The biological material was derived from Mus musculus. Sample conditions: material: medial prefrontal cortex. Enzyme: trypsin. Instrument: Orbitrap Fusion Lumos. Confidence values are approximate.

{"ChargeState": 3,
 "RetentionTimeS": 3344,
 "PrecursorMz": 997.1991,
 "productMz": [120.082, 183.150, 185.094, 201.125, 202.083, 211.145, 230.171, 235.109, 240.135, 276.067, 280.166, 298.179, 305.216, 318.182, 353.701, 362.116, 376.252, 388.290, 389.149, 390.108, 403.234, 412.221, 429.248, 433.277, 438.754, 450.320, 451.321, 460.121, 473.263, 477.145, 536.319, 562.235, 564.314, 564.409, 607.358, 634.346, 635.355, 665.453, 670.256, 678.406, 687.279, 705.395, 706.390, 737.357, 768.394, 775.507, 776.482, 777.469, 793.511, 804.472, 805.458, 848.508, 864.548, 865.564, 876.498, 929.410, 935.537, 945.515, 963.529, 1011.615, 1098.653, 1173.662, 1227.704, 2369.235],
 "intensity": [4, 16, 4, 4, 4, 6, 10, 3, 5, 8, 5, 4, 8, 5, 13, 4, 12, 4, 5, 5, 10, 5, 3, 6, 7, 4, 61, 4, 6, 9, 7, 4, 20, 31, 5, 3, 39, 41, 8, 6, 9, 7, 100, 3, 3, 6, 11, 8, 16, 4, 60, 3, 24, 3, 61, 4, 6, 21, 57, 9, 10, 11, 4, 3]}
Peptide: [TMTpro]-AGMAAVASPISNC[Carbamidomethyl]DLESFAQTLK[TMTpro] [secure]
Modified residues: a TMTpro tag on the N-terminus, carbamidomethylation on C13 and a TMTpro tag on K23
Calculated mass: 2988.5546 Da
Bonds covered: 17 of 22
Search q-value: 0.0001
Protein: Long-chain fatty acid transport protein 4 (Slc27a4, Q91VE0)
Residues: 548-570
Species: Mus musculus
Observed mass: 2988.575 Da
Stretches of unproven order: P9-I10, S11-L15
Identified fragments: 706.390 = b5, 876.498 = b7, 451.321 = y1, 805.458 = b6, 963.529 = b8, 665.453 = y3, 635.355 = b4, 564.409 = y2, 864.548 = y5, 945.515 = b8-H2O, 564.314 = b3, 793.511 = y4, 183.150 = internal PI-CO, 376.252 = b1, 776.482 = y4-NH3, 1173.662 = b10, 1098.653 = y7, 687.279 = internal PISNC[Carbamidomethyl]D, 1011.615 = y6, 477.145 = internal SNC[Carbamidomethyl]D, 276.067 = internal C[Carbamidomethyl]D, 777.469 = a6, 305.216 = cleaved tag, 536.319 = a3, 935.537 = a8, 433.277 = b2, 211.145 = internal PI, 775.507 = y4-H2O, 412.221 = internal PISN, 390.108 = internal NC[Carbamidomethyl]D, 389.149 = internal C[Carbamidomethyl]DL, 607.358 = a4, 280.166 = internal SPI-H2O, 202.083 = internal SN, 1227.704 = y8, 201.125 = internal IS, 120.082 = immonium F, 298.179 = internal SPI, 362.116 = internal SNC[Carbamidomethyl], 185.094 = internal SP, 235.109 = internal SF